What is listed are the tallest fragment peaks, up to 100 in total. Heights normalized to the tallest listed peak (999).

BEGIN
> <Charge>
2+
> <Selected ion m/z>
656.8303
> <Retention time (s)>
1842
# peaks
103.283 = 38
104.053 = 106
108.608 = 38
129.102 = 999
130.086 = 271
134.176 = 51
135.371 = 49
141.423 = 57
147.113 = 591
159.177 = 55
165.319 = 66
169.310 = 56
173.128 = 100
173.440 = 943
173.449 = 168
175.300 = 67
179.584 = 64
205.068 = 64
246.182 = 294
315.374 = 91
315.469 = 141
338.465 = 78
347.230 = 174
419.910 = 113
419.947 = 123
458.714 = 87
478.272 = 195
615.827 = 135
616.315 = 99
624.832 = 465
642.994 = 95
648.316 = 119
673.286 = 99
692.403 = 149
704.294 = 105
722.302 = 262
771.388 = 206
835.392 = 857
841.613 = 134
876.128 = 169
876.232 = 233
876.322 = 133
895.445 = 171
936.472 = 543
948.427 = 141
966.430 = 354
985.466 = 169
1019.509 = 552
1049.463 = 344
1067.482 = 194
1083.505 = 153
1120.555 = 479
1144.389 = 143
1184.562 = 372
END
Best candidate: KTM[+15.9949]EDTLMTVK (near certain)
Modified residues: oxidation on M3; Elemental formula: C54H97N13O20S2; Calculated mass: 1311.6414 Da; Bond coverage: 9 of 10; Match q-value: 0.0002; Measured neutral mass: 1311.646 Da
Annotated peaks: 129.10 y1-18 | 835.39 b7 | 147.11 y1 | 1019.51 y9-64 | 936.47 y8 | 1120.56 y10-64 | 624.83 precursor-64(2+) | 1184.56 y10 | 966.43 b8 | 1049.46 b9-18 | 246.18 y2 | 130.09 y1-17 | 722.30 b6 | 771.39 b7-64 | 478.27 y4 | 1067.48 b9 | 347.23 y3 | 1083.51 y9 | 692.40 y6 | 948.43 b8-18 | 648.32 precursor-17(2+) | 104.05 immonium M | 704.29 b6-18

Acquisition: Species: Homo sapiens. No protease digestion was performed before the peptides were measured. Analysis was carried out on Orbitrap Fusion.